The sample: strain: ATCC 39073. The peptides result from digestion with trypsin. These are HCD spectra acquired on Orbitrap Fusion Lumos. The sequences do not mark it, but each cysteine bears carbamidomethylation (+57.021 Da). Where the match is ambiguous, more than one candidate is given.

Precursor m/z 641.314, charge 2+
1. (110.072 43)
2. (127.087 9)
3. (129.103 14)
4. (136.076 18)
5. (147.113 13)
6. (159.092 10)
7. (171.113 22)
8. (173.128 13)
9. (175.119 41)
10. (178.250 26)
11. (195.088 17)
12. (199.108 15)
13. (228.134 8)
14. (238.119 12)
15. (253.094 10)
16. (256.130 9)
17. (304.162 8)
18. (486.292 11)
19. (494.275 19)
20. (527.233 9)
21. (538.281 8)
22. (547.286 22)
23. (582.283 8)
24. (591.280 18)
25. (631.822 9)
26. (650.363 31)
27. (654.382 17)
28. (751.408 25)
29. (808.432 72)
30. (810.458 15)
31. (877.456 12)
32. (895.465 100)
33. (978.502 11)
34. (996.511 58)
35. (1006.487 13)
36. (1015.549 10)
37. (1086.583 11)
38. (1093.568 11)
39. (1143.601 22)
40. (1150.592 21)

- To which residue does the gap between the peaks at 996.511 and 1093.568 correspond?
  For a gap of 97.057, the match is proline (P), with residue mass 97.053.

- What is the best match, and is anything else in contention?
  1. MGPTSGTGVAFTR - 0.99

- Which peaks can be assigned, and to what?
  y9+ = 895.465; y8+ = 808.432; y10+ = 996.511; y1+ = 175.119; y6+ = 650.363; y7+ = 751.408; int. VA = 171.113; y11++ = 547.286; y12+ = 1150.592; y4+ = 494.275; int. PT = 199.108; y9-H2O+ = 877.456; int. GPT-H2O = 238.119; y11+ = 1093.568; y10-H2O+ = 978.502; int. GPT = 256.130; y11-H2O++ = 538.281; int. GVA = 228.134

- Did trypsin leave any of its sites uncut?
  Zero missed sites.

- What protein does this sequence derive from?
  Pyruvate, phosphate dikinase (Moth_0607, Q2RKV2), residues 248 to 260; the same sequence is also encoded elsewhere (other genes: 1).

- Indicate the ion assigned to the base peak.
  The identity of the m/z 895.465 peak is y9+: the last 9 residues (SGTGVAFTR), charge 1+.

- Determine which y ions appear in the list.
  y1, y4, y6, y7, y8, y9, y10, y11 and y12.